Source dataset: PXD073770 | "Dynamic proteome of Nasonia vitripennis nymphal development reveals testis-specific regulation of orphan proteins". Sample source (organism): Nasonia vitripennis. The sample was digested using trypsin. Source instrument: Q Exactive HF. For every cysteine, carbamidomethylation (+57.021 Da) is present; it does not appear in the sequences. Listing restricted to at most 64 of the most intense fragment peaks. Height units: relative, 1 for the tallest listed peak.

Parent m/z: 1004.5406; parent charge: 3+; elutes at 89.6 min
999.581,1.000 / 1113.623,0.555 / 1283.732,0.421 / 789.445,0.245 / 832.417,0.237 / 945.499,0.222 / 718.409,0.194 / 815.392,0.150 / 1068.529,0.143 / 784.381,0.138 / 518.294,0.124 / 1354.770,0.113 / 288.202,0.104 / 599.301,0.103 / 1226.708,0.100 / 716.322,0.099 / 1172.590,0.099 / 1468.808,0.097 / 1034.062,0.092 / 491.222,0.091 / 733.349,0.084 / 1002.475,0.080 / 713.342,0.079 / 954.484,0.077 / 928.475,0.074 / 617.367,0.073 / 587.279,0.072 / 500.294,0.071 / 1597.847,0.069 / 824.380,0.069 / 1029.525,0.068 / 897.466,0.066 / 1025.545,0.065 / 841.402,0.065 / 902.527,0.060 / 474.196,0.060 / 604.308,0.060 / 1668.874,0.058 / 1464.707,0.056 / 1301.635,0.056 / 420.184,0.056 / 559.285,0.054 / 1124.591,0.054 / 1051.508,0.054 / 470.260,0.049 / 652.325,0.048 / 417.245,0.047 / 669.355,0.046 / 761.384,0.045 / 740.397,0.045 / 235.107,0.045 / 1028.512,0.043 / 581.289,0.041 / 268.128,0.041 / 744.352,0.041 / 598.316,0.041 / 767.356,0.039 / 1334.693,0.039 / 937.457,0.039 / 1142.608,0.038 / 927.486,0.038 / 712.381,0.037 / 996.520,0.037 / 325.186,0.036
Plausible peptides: {"AYANALEVIPSTLAENAGLNPIATVTELR": "almost certain, 99%"}
Precursor error: +0.8 ppm; Bonds covered: 22 of 28; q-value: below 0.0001; Protein: T-complex protein 1 subunit delta (100118805, A0A7M7G3I7)
Marked peaks:
m/z 235.107: b2
m/z 288.202: y2
m/z 325.186: LNP internal
m/z 417.245: y3
m/z 420.184: b4
m/z 470.260: PSTLA internal
m/z 474.196: b5-NH3
m/z 491.222: b5
m/z 500.294: y9++
m/z 518.294: y4
m/z 587.279: b6-NH3
m/z 599.301: PSTLAE internal
m/z 604.308: b6
m/z 617.367: y5
m/z 716.322: b7-NH3
m/z 718.409: y6
m/z 733.349: b7
m/z 789.445: y7
m/z 815.392: b8-NH3
m/z 832.417: b8
m/z 902.527: y8
m/z 927.486: b9-H2O
m/z 928.475: b9-NH3
m/z 945.499: b9
m/z 999.581: y9
m/z 1034.062: y20++
m/z 1113.623: y10
m/z 1226.708: y11
m/z 1283.732: y12
m/z 1354.770: y13
m/z 1468.808: y14
m/z 1597.847: y15
m/z 1668.874: y16